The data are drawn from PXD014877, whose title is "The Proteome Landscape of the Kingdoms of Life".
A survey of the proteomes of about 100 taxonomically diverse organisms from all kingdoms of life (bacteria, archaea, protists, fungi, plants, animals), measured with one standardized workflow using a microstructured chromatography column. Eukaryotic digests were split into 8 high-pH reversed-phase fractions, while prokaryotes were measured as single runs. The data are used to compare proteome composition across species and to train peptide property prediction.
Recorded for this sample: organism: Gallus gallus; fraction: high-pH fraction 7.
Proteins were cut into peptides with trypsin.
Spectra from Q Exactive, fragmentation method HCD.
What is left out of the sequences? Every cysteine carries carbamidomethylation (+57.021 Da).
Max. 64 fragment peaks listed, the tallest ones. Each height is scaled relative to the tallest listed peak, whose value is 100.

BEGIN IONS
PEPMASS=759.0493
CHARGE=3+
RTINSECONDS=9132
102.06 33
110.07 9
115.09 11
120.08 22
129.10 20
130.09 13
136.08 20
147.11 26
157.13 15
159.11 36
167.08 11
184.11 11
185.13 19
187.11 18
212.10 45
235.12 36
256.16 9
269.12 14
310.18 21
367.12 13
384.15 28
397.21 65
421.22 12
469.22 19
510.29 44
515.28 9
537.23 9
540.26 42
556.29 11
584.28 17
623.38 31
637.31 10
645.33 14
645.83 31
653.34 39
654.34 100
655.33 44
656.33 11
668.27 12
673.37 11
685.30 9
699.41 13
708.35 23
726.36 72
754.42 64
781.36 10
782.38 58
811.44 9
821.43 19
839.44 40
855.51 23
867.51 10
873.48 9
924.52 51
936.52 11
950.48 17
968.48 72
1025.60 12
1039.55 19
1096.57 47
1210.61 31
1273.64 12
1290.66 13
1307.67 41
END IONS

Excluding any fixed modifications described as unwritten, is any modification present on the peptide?
No, there is none to report.

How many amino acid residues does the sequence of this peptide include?
Length: 21 residues.

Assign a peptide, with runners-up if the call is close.
SVPHYAAIEPNGDGLMIISYK
Chance of being right: 99%
Alternative assignments: nothing close

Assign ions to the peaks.
147.11: y1
310.18: y2
397.21: y3
510.29: y4
623.38: y5
754.42: y6
924.52: y8
1039.55: y9
1096.57: y10
1210.61: y11
1307.67: y12
654.34: y12 2+
187.11: b2
421.22: b4
584.28: b5
726.36: b7
839.44: b8
968.48: b9
129.10: y1-H2O
130.09: y1-NH3
645.33: y12-H2O 2+
645.83: y12-NH3 2+
637.31: b6-H2O
708.35: b7-H2O
821.43: b8-H2O
950.48: b9-H2O
159.11: a2
256.16: a3
556.29: a5
811.44: a8
157.13: AI-CO internal
184.11: PN-CO internal
185.13: AI internal
212.10: PN internal
235.12: PH internal
269.12: PNG internal
384.15: PNGD internal
469.22: PHYA internal
540.26: PHYAA internal
653.34: PHYAAI internal
102.06: imm E
110.07: imm H
136.08: imm Y